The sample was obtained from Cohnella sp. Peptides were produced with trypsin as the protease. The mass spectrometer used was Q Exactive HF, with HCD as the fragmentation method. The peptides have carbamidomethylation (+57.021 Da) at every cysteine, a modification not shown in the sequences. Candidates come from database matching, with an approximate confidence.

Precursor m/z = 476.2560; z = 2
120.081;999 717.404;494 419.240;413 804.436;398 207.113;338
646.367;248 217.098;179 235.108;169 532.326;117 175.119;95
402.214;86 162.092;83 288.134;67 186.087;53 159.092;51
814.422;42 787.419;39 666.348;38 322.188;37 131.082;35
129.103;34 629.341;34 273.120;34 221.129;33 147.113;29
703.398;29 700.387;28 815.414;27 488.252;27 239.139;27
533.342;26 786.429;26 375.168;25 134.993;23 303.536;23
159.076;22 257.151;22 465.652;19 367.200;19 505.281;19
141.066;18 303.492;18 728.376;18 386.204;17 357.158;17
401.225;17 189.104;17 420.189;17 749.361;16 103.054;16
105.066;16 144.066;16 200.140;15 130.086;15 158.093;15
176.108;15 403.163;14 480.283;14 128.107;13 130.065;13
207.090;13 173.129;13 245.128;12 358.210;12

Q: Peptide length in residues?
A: Residues: 8.

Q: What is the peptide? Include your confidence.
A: FSANLPFR
Match probability: 99%

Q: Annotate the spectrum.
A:
120.081 immonium F
131.082 internal SA-28
141.066 internal SA-18
158.093 y1-17
159.076 internal SA
175.119 y1
186.087 internal AN
207.113 a2
217.098 b2-18
235.108 b2
245.128 internal PF
273.120 internal SAN
288.134 b3-18
322.188 y2
358.210 internal LPF
386.204 internal SANL
402.214 y3-17
403.163 b4-17
419.240 y3
420.189 b4
532.326 y4
629.341 y5-17
646.367 y5
717.404 y6
786.429 y7-18
804.436 y7

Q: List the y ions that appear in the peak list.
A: y1, y2, y3, y4, y5, y6 and y7.

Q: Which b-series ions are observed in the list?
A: b2 and b4.

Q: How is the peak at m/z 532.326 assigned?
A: m/z 532.326 is assigned as y4, that is, the last 4 residues (LPFR), charge 1+.